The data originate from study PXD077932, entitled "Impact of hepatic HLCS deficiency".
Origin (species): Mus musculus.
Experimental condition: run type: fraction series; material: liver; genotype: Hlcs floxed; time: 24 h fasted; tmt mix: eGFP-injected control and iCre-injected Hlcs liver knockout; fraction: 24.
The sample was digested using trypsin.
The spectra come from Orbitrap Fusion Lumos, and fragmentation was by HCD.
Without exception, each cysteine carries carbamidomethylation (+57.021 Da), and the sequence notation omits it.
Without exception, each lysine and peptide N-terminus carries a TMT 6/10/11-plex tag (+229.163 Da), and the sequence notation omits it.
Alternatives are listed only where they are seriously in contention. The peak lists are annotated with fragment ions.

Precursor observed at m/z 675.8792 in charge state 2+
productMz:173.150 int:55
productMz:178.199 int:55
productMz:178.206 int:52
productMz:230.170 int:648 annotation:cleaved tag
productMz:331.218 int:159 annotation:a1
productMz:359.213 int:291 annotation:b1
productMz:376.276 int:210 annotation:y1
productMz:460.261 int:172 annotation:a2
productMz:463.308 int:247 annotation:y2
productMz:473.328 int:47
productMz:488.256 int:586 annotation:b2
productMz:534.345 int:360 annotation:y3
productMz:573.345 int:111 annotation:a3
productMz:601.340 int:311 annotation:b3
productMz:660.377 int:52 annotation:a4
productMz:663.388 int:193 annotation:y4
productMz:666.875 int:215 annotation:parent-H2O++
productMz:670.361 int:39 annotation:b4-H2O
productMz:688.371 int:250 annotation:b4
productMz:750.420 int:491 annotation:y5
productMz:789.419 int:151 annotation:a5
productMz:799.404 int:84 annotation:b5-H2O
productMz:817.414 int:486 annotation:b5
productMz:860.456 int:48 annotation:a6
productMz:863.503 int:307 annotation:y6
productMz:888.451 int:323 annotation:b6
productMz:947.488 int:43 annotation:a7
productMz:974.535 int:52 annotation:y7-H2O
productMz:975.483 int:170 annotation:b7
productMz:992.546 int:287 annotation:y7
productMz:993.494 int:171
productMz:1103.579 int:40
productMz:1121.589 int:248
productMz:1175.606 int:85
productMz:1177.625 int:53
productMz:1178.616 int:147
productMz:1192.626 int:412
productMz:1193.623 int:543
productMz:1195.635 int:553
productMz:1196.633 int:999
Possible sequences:
1. EELSEASK (confidence 99%)
Modifications: only the fixed ones; Formula: C52[13C]8H101N11[15N]2O21; Error: -0.4 ppm; Share of listed intensity explained: 64%; Bonds covered: 7 of 7; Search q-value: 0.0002; Species: Mus musculus; Neutral mass: 1349.744 Da; Residues whose order the peaks leave open: none